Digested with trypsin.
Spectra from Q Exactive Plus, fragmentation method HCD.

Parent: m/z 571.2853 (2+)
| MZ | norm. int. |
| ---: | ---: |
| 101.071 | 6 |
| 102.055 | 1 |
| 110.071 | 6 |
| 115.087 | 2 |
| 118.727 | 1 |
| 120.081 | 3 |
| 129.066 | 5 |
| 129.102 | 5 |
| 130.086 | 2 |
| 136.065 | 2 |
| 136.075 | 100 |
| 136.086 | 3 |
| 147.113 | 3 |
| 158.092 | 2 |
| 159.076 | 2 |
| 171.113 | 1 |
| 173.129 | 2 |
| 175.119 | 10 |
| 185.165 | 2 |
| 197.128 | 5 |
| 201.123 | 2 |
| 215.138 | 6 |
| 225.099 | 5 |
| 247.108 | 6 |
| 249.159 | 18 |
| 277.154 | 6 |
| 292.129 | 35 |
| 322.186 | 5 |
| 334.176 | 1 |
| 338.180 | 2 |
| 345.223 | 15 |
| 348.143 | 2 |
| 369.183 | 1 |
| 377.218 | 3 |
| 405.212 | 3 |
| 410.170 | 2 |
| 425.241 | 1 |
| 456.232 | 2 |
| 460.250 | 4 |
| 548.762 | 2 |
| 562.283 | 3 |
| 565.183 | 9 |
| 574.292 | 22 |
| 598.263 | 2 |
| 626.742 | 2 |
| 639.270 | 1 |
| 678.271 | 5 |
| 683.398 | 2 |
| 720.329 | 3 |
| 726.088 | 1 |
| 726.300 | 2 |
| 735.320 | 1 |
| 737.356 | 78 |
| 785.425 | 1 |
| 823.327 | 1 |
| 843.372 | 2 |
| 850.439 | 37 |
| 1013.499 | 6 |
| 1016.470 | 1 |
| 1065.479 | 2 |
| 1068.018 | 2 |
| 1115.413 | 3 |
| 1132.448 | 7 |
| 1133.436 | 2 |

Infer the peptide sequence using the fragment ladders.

The 2+ precursor at m/z 571.2853 corresponds to a neutral mass of 1140.556 Da.

y series (read from the C-terminus; start 19.018, water plus a proton):
y1 175.119: +156.101 = R
y3 345.223: +170.104 = maybe A + V, or G + L/I; order not shown
y4 460.250: +115.027 = D
y5 574.292: +114.042 = N
y6 737.356: +163.064 = Y
y7 850.439: +113.083 = L/I
y8 1013.499: +163.060 = Y
Subtract the last y ion from the whole peptide (MH+): 128.06 = maybe Q, or A + G; order not shown

b series, N-terminal end first, starting from the mass of a proton (1.007):
b(n) 129.066: +128.059 = maybe Q, or A + G; order not shown
b(n) 292.129: +163.063 = Y
b(n) 405.212: +113.083 = L/I

What the steps support is (128.059 Da)YLYND(170.104 Da)R; they leave the rest open. L is written for L/I.

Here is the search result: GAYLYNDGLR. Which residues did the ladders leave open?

128.059: GA, 128.059 by calculation
170.104: GL, 170.106 by calculation
Peptide mass: 1140.556 Da (calculated).

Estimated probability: 99%
Identified fragments: y1 (175.12) | y3 (345.22) | y4 (460.25) | y5 (574.29) | y6 (737.36) | y6 2+ (369.18) | y7 (850.44) | y8 (1013.50) | b2 (129.07) | b3 (292.13) | b4 (405.21) | y1-NH3 (158.09) | y6-NH3 (720.33) | a2 (101.07) | a4 (377.22) | precursor-H2O 2+ (562.28) | internal GL (171.11) | internal YL-CO (249.16) | internal YL (277.15) | imm. Y (136.08)